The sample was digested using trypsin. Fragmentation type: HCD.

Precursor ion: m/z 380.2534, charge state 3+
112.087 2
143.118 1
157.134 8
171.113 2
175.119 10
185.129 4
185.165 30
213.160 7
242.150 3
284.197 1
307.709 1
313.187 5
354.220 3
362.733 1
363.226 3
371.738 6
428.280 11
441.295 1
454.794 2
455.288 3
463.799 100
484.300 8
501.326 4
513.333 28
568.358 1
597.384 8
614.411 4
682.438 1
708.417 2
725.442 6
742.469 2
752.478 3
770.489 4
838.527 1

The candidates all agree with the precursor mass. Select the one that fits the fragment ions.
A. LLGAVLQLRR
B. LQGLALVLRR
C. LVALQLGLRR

Choice C (LVALQLGLRR).

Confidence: 99%
Fragment assignments: 112.087 R-NH3 immonium; 143.118 VA-CO internal; 157.134 AL-CO internal; 171.113 VA internal; 175.119 y1; 185.129 AL internal; 185.165 a2; 213.160 b2; 242.150 LQ internal; 284.197 b3; 307.709 y5^2+; 313.187 ALQ internal; 363.226 y6-NH3^2+; 371.738 y6^2+; 428.280 y7^2+; 455.288 y8-NH3^2+; 463.799 y8^2+; 484.300 y4-NH3; 501.326 y4; 513.333 y9^2+; 597.384 y5-NH3; 614.411 y5; 725.442 y6-NH3; 742.469 y6; 838.527 y7-NH3